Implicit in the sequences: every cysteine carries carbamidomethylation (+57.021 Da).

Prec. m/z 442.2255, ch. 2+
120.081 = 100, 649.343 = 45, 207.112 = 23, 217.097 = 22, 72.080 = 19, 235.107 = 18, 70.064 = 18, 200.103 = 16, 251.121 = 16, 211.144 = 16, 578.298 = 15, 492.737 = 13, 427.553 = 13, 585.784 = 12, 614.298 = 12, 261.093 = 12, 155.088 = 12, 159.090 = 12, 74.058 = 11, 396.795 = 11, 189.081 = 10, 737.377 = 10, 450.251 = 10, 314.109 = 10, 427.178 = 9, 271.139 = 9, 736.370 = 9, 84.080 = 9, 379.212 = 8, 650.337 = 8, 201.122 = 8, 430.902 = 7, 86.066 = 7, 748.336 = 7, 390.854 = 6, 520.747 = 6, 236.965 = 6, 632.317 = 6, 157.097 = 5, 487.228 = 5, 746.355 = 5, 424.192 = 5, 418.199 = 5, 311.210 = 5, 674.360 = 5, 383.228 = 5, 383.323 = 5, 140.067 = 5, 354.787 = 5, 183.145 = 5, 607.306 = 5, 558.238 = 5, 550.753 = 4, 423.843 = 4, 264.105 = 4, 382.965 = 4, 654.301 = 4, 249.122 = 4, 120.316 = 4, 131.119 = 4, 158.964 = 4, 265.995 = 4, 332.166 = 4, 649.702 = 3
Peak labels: [(379.212, "y3"), (450.251, "y4"), (578.298, "y5"), (649.343, "y6"), (736.370, "y7"), (235.107, "b2"), (632.317, "y6-NH3"), (217.097, "b2-H2O"), (487.228, "b5-H2O"), (207.112, "a2"), (271.139, "internal-AQA"), (120.081, "imm. F")]
Interpretation: FSAQAGFR 0.99
Modifications: none | Calculated monoisotopic mass: 882.4348 Da | Cleavages seen: 5 of 7 | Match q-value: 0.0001 | Protein: Conserved protein, contains double-stranded beta-helix domain (HFX_5143, I3R9R7)

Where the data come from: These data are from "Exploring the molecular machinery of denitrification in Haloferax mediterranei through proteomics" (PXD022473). Source species: Haloferax mediterranei ATCC 33500. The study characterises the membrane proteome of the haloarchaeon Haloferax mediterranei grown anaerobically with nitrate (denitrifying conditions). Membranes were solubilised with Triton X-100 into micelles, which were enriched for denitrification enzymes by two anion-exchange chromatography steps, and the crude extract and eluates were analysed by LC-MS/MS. Conditions of this sample: strain: R-4 (ATCC 33500); material: membrane fraction (detergent micelles); genotype: wild type; treatment: anaerobic with 50 mM nitrate (denitrifying); time: 6 days anaerobic incubation; medium: 20% salt water with 0.5% yeast extract; extract: Triton X-100 solubilised membrane proteins; method: reversed-phase peptide LC, positive ESI QTOF, Auto MS/MS. Peptides were generated by digestion with trypsin. Ions fragmented via CID.